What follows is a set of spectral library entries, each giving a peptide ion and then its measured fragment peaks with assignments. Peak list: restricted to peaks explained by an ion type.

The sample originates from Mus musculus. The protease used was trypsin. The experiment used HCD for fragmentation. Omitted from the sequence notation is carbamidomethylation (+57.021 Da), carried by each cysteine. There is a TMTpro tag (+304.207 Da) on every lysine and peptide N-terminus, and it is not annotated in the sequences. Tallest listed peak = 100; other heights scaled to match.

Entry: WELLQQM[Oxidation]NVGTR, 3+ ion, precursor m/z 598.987
159.08  6.7 int(GT);
159.09  3.3 immonium W;
175.12  12.9 y1+;
242.15  8.5 int(LQ);
276.17  3.9 y2+;
305.21  7.4 cleaved tag;
333.19  28.4 y3+;
402.20  5.7 y7-H2O++;
432.26  7.7 y4+;
466.22  6.5 y8-H2O++;
491.30  13.1 b1+;
546.30  16.9 y5+;
592.34  5.8 a2+;
620.34  79.9 b2+;
629.34  13.3 y6-CH4SO+;
693.33  15.0 y6+;
705.43  8.7 a3+;
733.42  100.0 b3+;
757.39  26.0 y7-CH4SO+;
804.37  3.5 y7-NH3+;
821.39  19.4 y7+;
846.50  34.7 b4+;
885.45  18.1 y8-CH4SO+;
932.42  9.0 y8-NH3+;
949.45  19.5 y8+;
974.56  9.7 b5+
Certainty: 0.99

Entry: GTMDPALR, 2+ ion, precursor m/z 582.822
141.10  1.1 int(PA-CO);
158.09  1.4 y1-NH3+;
169.10  1.5 int(PA);
175.12  12.4 y1+;
271.18  2.7 y2-NH3+;
362.23  1.1 b1+;
438.28  1.6 y4-H2O+;
439.27  3.9 y4-NH3+;
456.29  100.0 y4+;
463.28  1.3 b2+;
594.32  1.6 b3+;
709.35  77.9 b4+;
877.44  5.3 b6+;
990.53  2.1 b7+
Certainty: 0.99

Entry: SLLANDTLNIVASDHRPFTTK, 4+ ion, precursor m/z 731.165
186.09  5.0 int(AN);
200.14  8.3 int(LN-CO);
228.13  9.9 int(LN);
230.08  7.8 int(ND);
301.11  9.3 int(AND);
313.11  8.1 int(NDT-H2O);
329.18  4.1 int(TLN);
331.13  3.1 int(NDT);
392.25  7.4 b1+;
451.32  6.3 y1+;
505.33  26.1 b2+;
521.62  3.5 y11+++;
527.32  3.1 y6++;
595.85  71.2 y7++;
618.41  63.6 b3+;
653.36  6.1 y8++;
653.42  3.2 y3+;
689.45  51.4 b4+;
696.88  21.8 y9++;
772.93  3.3 y11-H2O++;
773.42  5.1 y11-NH3++;
781.93  100.0 y11++;
803.49  16.3 b5+;
838.48  28.1 y12++;
886.99  6.8 y13-NH3++;
895.50  54.3 y13++;
897.54  13.5 y5+;
918.52  26.7 b6+;
943.52  3.0 y14-NH3++;
952.04  14.1 y14++;
1001.56  17.3 b7-H2O+;
1019.57  27.8 b7+;
1132.65  8.1 b8+;
1190.70  3.1 y7+;
1246.70  13.3 b9+
Certainty: 0.99

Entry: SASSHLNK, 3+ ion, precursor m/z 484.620
197.10  4.7 int(SH-CO);
223.16  3.2 int(HL-CO);
225.10  2.6 int(SH);
251.15  4.0 int(HL);
305.21  10.6 cleaved tag;
378.70  20.1 b5-H2O++;
387.71  56.8 b5++;
392.25  3.8 b1+;
408.26  10.0 y4++;
444.25  13.8 b6++;
451.32  27.3 y1+;
463.28  6.5 b2+;
478.62  7.4 precursor-H2O+++;
478.95  10.3 precursor-NH3+++;
501.27  9.5 b7++;
522.32  2.1 a3+;
532.31  4.2 b3-H2O+;
548.34  7.7 y2-NH3+;
550.32  19.7 b3+;
565.36  99.2 y2+;
609.35  10.8 a4+;
619.34  32.4 b4-H2O+;
637.35  100.0 b4+;
661.42  2.4 y3-NH3+;
678.45  55.3 y3+;
746.41  6.3 a5+;
756.40  3.4 b5-H2O+;
774.41  17.8 b5+;
815.51  3.9 y4+;
887.49  4.3 b6+;
902.54  2.2 y5+;
1001.54  2.4 b7+
Certainty: 0.99